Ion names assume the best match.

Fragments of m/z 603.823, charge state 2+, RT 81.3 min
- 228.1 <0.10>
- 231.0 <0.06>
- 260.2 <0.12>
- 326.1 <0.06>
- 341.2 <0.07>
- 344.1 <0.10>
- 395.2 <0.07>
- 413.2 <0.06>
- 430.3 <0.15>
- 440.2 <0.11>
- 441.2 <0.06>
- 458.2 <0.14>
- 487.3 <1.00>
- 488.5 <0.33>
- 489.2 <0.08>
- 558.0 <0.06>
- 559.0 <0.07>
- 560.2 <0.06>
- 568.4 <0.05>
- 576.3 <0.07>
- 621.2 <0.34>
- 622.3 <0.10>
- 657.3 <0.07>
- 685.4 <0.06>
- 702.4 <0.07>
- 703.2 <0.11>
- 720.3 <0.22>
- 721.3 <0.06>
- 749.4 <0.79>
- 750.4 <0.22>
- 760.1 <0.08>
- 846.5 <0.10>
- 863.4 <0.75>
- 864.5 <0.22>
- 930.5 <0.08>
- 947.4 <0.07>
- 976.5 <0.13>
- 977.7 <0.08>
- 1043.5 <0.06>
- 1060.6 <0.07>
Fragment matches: 487.3 = y5+, 749.4 = y7+, 863.4 = y8+, 621.2 = b5+, 750.4 = y7+ isotope, 720.3 = b6+, 864.5 = y8+ isotope, 430.3 = y4+, 458.2 = b4+, 976.5 = y9+, 260.2 = y2+, 703.2 = b6-NH3+, 440.2 = b4-H2O+, 622.3 = b5+ isotope, 344.1 = b3+, 846.5 = y8-NH3+, 977.7 = y9+ isotope, 489.2 = y9++, 930.5 = b9-NH3+, 702.4 = b6-H2O+, 947.4 = b9+, 1060.6 = b10+, 326.1 = b3-H2O+, 413.2 = y4-NH3+, 231.0 = b2+, 1043.5 = b10-NH3+, 721.3 = b6+ isotope, 568.4 = y6-H2O+
Suggested sequence: DDLNYVGGLLK (prob. 99%)
Molecular formula: C54H87N13O18; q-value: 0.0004; From protein: PB1 domain-containing protein (mhp683, Q5ZZM4); Position in protein: 1127-1137; Organism: Mesomycoplasma hyopneumoniae; Order not shown by the fragments: G8-L9

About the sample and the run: The study covers Mesomycoplasma hyopneumoniae 232 and Mycoplasma feriruminatoris. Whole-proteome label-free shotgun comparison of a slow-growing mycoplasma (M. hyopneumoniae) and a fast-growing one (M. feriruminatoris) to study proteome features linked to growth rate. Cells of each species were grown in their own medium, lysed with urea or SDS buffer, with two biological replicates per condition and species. Sample conditions: strain: 232; material: cells; medium: Hayflick medium without glucose with 0.5% sodium pyruvate; time: 48 h growth. Cleaved with trypsin. Spectra were recorded on LTQ Orbitrap Velos using CID fragmentation. Fragment masses are of low resolution, good to about 0.5 m/z.